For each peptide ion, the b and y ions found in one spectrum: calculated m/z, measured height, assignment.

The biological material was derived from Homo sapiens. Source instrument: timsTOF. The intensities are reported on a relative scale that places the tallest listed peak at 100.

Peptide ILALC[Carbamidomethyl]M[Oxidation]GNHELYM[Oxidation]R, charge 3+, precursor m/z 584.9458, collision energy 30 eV
322.154|19 y2
485.218|42 y3
518.237|33 y8^2
591.755|37 y9^2
598.302|26 y4
671.771|48 y10^2
727.344|13 y5
728.312|31 y11^2
763.831|100 y12^2
775.384|23 b7
820.373|60 y13^2
864.403|14 y6
978.446|12 y7
1026.486|10 b9
1035.468|14 y8
1182.503|15 y9

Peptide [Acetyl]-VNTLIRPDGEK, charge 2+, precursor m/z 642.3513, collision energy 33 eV
256.129|40 b2
333.177|35 y3
357.177|32 b3
470.261|15 b4
545.257|18 y5
583.345|32 b5
701.358|32 y6
739.446|46 b6
814.442|100 y7
927.526|37 y8
951.526|14 b8
1028.573|12 y9
1137.590|30 b10
1142.616|22 y10

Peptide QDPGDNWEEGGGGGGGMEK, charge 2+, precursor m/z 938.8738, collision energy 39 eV
244.093|33 b2
276.155|100 y2
464.217|73 y4
513.194|75 b5
521.239|72 y5
627.237|61 b6
635.282|88 y7
692.303|77 y8
749.325|94 y9
806.346|55 y10
813.316|61 b7
935.389|54 y11
942.359|90 b8
1064.431|30 y12
1071.401|45 b9
1242.466|45 b12
1250.511|51 y13
1356.509|68 b14
1364.554|96 y14
1536.602|48 y16
1633.655|30 y17

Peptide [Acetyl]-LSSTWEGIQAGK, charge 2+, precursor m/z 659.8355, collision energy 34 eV
275.171|38 y3
330.166|45 b3
403.230|92 y4
431.214|33 b4
516.314|40 y5
573.336|51 y6
617.293|33 b5
702.378|100 y7
746.336|32 b6
803.357|42 b7
888.457|65 y8
989.505|52 y9
1076.537|51 y10
1115.537|36 b10
1163.569|37 y11

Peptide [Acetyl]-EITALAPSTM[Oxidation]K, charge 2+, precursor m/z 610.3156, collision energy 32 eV
285.145|31 b2
386.192|35 b3
395.196|56 y3
457.229|80 b4
482.228|30 y4
570.313|26 b5
579.281|100 y5
641.350|33 b6
650.318|85 y6
763.402|58 y7
834.439|17 y8
935.487|79 y9
1048.571|22 y10

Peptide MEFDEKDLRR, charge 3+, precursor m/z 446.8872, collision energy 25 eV
222.656|20 y3^2
408.738|13 y6^2
444.304|10 y3
466.251|18 y7^2
539.786|100 y8^2
559.331|13 y4
604.307|23 y9^2
652.228|10 b5
687.426|9 y5
895.350|10 b7

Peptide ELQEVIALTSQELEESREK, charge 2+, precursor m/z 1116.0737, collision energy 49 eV
500.235|38 b4
599.304|100 b5
712.388|50 b6
783.425|43 b7
896.509|51 b8
1234.591|27 y10
1335.639|34 y11
1519.760|49 y13

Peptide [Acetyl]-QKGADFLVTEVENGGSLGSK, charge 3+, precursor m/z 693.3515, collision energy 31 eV
291.166|25 y3
345.166|43 b6^2
451.243|24 b8^2
474.243|41 y10^2
491.282|17 y5
501.766|36 b9^2
538.765|43 y11^2
542.257|11 b5
548.304|27 y6
566.288|41 b10^2
589.288|75 y12^2
605.325|32 y7
615.822|44 b11^2
638.823|32 y13^2
680.343|49 b12^2
719.368|100 y8
802.409|44 b7
848.411|51 y9
890.442|29 y18^2
901.478|18 b8
947.479|26 y10
1002.525|29 b9
1076.522|19 y11
1131.568|12 b10
1177.570|12 y12
1230.636|20 b11

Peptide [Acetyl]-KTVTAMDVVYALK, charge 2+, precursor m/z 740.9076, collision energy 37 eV
260.197|30 y2
272.160|64 b2
331.234|36 y3
371.229|9 b3
472.277|25 b4
494.297|54 y4
543.314|25 b5
593.366|42 y5
674.354|13 b6
692.434|47 y6
789.381|24 b7
807.461|33 y7
888.450|23 b8
938.502|37 y8
987.518|22 b9
1009.539|18 y9
1110.586|100 y10
1209.655|56 y11
1221.618|28 b11
1310.702|13 y12

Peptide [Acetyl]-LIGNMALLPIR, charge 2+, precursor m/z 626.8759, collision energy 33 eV
288.203|44 y2
326.207|47 b3
385.256|65 y3
440.250|66 b4
498.340|37 y4
571.291|18 b5
611.424|19 y5
642.328|35 b6
682.461|64 y6
755.412|17 b7
813.502|100 y7
927.544|23 y8
984.566|100 y9
1097.650|34 y10

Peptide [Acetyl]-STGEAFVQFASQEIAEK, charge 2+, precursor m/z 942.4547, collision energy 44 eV
347.193|59 y3
417.162|78 b4
460.277|43 y4
488.199|90 b5
589.319|74 y5
635.267|48 b6
717.378|37 y6
734.336|92 b7
804.410|46 y7
862.394|50 b8
875.447|100 y8
1009.463|61 b9
1022.515|25 y9
1080.500|35 b10
1150.574|80 y10
1249.642|42 y11
1396.711|39 y12

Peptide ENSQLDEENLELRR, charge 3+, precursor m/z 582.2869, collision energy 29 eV
331.125|30 b3
400.741|44 y6^2
459.183|34 b4
465.262|62 y7^2
529.783|27 y8^2
573.347|15 y4
587.297|77 y9^2
643.839|100 y10^2
707.868|16 y11^2
751.384|65 y12^2
800.474|28 y6
808.405|36 y13^2
929.516|19 y7

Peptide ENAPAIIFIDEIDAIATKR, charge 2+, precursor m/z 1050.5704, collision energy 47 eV
483.220|55 b5
596.304|100 b6
659.420|77 y6
709.388|63 b7
856.456|51 b8
969.540|63 b9
1131.600|38 y10
1244.684|94 y11
1391.753|28 y12
1512.758|94 b14